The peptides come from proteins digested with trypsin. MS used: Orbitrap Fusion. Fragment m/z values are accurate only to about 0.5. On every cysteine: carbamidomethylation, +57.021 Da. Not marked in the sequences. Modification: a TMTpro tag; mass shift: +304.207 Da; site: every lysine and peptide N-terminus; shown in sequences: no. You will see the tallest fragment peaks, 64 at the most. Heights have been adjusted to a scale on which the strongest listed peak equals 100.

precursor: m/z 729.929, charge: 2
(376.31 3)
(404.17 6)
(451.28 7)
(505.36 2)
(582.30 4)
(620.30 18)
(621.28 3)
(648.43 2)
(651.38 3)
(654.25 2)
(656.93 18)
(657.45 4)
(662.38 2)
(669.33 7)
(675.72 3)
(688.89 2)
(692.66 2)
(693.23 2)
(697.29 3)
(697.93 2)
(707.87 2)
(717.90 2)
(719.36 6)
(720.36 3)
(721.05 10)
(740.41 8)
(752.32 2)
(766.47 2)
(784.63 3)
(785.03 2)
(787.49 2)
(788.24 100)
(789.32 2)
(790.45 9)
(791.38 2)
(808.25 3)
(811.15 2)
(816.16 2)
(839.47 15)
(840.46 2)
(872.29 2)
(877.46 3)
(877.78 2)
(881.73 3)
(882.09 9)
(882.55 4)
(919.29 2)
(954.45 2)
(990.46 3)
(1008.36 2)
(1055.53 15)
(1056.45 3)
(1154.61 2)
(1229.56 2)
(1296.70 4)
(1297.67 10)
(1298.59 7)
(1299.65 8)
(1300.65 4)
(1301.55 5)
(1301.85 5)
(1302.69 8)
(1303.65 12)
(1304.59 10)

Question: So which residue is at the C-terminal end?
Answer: Lysine, symbol K.

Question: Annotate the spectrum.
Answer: 451.28 (y(1) +K) | 582.30 (y(2) +M) | 669.33 (y(3) +S) | 740.41 (y(4) +A) | 839.47 (y(5) +V) | 954.45 (y(6) +D) | 1055.53 (y(7) +T) | 404.17 (b(1) +V) | 620.30 (b(3) +TD) | 719.36 (b(4) +V) | 790.45 (b(5) +A) | 877.46 (b(6) +S) | 1008.36 (b(7) +M) | 651.38 (y(3)-H2O) | 990.46 (b(7)-H2O) | 376.31 (a(1)) | 721.05 (parent-H2O++) | 621.28 (b(3) 13C) | 720.36 (b(4) 13C) | 791.38 (b(5) 13C) | 840.46 (y(5) 13C) | 1056.45 (y(7) 13C)

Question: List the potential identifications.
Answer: VTDVASMK [very high, 99%]

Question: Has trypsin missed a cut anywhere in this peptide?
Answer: None present.

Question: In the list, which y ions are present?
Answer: y1, y2, y3, y4, y5, y6 and y7.

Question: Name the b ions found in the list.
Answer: b1, b3, b4, b5, b6 and b7.